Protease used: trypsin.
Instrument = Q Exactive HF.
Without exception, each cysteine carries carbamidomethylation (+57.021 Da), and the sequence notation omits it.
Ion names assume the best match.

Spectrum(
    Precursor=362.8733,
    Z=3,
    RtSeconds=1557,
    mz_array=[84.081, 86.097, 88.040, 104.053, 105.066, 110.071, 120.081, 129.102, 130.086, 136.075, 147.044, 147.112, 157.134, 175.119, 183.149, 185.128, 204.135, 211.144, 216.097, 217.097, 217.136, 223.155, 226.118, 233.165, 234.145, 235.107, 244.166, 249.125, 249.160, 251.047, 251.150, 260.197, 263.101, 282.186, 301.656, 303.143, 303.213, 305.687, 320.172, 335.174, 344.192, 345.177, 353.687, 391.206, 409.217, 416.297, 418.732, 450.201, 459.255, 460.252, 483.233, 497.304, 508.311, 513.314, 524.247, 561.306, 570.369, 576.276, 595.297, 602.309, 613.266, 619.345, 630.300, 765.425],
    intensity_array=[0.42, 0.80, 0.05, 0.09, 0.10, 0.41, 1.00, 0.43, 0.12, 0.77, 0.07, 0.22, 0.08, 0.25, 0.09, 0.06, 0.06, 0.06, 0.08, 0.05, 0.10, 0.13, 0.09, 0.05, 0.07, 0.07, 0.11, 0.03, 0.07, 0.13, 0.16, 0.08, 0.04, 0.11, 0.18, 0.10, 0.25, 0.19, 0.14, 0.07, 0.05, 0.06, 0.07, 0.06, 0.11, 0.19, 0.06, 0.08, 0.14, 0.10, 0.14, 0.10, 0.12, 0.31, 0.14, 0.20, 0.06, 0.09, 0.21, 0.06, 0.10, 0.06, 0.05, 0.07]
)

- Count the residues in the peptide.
  Peptide length = 9 residues.

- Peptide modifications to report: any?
  No modification to report.

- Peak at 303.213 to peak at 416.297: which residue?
  gap=113.084; residue=leucine or isoleucine (L/I); residue mass=113.084

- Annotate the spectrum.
  m/z 175.119: y(1)
m/z 303.213: y(2)
m/z 416.297: y(3)
m/z 282.186: y(4)++
m/z 765.425: y(6)
m/z 418.732: y(7)++
m/z 251.150: b(2)
m/z 409.217: b(4)
m/z 524.247: b(5)
m/z 391.206: b(4)-H2O
m/z 223.155: a(2)
m/z 84.081: imm K-NH3
m/z 86.097: imm L/I
m/z 88.040: imm D
m/z 110.071: imm H
m/z 120.081: imm F

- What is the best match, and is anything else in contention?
  HLASDFIKR, confident, 99%